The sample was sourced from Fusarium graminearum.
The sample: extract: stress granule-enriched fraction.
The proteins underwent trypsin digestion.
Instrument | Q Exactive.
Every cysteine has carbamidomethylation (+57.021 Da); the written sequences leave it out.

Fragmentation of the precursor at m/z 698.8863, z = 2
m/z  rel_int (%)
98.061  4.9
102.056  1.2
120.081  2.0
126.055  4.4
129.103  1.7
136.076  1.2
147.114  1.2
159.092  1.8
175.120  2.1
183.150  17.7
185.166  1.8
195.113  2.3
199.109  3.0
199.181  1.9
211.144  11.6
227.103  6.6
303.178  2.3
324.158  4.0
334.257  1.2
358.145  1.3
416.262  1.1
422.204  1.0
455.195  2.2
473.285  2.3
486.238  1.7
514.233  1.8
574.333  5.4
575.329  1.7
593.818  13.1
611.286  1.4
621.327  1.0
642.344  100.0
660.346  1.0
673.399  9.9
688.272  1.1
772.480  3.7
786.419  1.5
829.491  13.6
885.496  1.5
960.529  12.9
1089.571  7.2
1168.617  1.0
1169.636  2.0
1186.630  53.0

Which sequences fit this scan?
#1 IPPEMGVVTGIAGR (0.99)

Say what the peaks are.
ion	m/z
Imm-E	102.056
y1	175.120
a2	183.150
int. PP	195.113
int. PE-CO	199.109
b2	211.144
int. PE	227.103
y3	303.178
int. PPE	324.158
int. PEM	358.145
y4	416.262
int. PPEM	455.195
y5	473.285
int. PEMGV	514.233
y6	574.333
y12++	593.818
int. PPEMGV	611.286
y13++	642.344
y7	673.399
y9	829.491
y10	960.529
y11	1089.571
y12-H2O	1168.617
y12	1186.630